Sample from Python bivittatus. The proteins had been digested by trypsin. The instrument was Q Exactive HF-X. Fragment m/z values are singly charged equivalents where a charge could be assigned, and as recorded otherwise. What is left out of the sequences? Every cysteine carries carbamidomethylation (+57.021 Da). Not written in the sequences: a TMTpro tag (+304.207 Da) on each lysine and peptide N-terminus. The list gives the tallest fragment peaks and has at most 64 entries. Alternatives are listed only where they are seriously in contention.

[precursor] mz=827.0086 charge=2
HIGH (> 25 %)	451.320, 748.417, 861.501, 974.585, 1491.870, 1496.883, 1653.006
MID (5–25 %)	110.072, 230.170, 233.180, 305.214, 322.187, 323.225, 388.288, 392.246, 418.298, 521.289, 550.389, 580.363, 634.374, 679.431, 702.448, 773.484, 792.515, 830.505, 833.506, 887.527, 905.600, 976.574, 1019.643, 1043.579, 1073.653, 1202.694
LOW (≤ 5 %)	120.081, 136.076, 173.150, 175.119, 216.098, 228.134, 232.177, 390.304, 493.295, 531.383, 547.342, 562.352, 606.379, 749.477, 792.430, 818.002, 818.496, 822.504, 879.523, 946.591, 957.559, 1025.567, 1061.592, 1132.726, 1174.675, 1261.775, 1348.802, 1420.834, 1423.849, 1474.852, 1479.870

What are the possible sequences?
SELNLLVEK
Conf.: 99%
Other possibilities: none

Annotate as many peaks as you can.
228.13 = internal-LN, 305.21 = cleaved tag, 392.25 = b1, 451.32 = y1, 493.30 = a2, 521.29 = b2, 562.35 = y2-H2O, 580.36 = y2, 606.38 = a3, 634.37 = b3, 679.43 = y3, 748.42 = b4, 792.52 = y4, 818.00 = p-H2O++, 818.50 = p-NH3++, 833.51 = a5, 861.50 = b5, 905.60 = y5, 946.59 = a6, 957.56 = b6-NH3, 974.59 = b6, 1019.64 = y6, 1073.65 = b7, 1132.73 = y7, 1202.69 = b8, 1261.78 = y8, 1653.01 = p

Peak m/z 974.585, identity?
The identity of the m/z 974.585 peak is b6: the first 6 residues (SELNLL), charge 1+.

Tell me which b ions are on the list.
b1, b2, b3, b4, b5, b6, b7 and b8.